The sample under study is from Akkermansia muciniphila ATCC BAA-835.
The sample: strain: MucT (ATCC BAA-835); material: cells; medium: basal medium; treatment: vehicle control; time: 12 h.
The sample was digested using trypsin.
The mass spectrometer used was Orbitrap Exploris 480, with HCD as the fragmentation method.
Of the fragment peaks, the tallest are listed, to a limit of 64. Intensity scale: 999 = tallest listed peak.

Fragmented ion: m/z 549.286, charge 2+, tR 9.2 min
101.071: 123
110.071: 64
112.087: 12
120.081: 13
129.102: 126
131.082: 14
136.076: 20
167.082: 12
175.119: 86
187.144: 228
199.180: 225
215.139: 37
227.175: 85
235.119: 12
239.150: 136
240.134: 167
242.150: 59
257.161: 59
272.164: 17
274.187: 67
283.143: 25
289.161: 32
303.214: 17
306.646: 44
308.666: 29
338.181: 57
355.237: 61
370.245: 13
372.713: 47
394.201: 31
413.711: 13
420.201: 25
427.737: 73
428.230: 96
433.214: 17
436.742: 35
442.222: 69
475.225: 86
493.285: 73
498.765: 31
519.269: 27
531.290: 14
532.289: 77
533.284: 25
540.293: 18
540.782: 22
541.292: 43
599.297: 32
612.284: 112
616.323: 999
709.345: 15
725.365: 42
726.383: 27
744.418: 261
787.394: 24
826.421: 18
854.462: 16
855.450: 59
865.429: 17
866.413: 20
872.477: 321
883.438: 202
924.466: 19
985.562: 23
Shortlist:
- TIGTLHGENR (0.90)
Mods: none
Chemical formula: C45H76N16O16
Theoretical neutral mass: 1096.5625 Da
Identified fragments:
- 110.071: H immonium
- 112.087: R-NH3 immonium
- 175.119: y1
- 187.144: a2
- 215.139: b2
- 272.164: b3
- 289.161: y2
- 306.646: y5 2+
- 413.711: y7 2+
- 433.214: y8-H2O 2+
- 442.222: y8 2+
- 475.225: y4
- 498.765: y9 2+
- 612.284: y5
- 725.365: y6
- 826.421: y7
- 865.429: y8-H2O
- 866.413: y8-NH3
- 883.438: y8